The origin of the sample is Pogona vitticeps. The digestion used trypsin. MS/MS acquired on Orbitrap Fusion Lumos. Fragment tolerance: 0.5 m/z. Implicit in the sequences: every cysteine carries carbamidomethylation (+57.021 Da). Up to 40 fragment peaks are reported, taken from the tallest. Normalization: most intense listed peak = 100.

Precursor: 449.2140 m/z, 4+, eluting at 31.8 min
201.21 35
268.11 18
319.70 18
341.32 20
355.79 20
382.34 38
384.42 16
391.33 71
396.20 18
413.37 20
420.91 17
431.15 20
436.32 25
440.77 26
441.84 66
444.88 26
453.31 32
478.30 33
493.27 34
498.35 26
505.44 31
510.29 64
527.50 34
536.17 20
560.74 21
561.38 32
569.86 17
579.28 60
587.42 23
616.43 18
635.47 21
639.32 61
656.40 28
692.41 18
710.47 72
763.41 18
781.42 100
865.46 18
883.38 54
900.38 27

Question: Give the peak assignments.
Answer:
268.11,b2-17
341.32,y3
355.79,y6^2
391.33,y7^2
396.20,b3-17
413.37,b3
444.88,prec-18^4
478.30,y4
505.44,y9^2
527.50,b5
569.86,y10^2
579.28,y5
656.40,b6
692.41,y6-18
710.47,y6
763.41,y7-18
781.42,y7
900.38,b8

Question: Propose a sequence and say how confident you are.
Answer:
#1 QRQGGEEDIAMTHGHK | firm, 99%